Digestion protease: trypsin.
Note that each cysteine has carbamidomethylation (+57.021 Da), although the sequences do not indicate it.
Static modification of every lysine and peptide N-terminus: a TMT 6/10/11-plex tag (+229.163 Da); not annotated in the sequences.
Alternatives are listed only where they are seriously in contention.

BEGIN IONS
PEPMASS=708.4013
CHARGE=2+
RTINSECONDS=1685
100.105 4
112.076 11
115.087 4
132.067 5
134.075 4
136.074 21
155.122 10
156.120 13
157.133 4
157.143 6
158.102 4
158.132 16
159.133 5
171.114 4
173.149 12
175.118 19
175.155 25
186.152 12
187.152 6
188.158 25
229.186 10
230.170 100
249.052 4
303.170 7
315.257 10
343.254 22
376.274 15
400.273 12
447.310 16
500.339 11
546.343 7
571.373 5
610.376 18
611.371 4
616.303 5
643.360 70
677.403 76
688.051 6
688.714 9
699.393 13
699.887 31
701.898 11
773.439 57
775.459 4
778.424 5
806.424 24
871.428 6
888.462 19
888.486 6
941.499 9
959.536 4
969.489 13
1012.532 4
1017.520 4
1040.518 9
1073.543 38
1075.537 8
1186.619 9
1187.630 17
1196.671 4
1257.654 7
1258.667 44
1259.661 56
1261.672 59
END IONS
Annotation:
ion	m/z
y1 +K	376.274
y2 +A	447.310
y3 +Y	610.376
y4 +Y	773.439
y5 +D	888.462
y7 +GQ	1073.543
b1 +L	343.254
b2 +G	400.273
b4 +QD	643.360
b5 +Y	806.424
b6 +Y	969.489
b7 +A	1040.518
y5-17	871.428
a1	315.257
a3	500.339
a5	778.424
a7	1012.532
prec-18(2+)	699.393
prec-17(2+)	699.887
Y immonium	136.074
whole tag	230.170
Interpretation: LGQDYYAK, confident
Mods: only the fixed ones
Molecular formula: C60[13C]8H104N12[15N]2O18
Calculated monoisotopic mass: 1414.7862 Da
Error: +1.3 ppm
Intensity explained: 48%
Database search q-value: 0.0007
Residues whose order the peaks leave open: none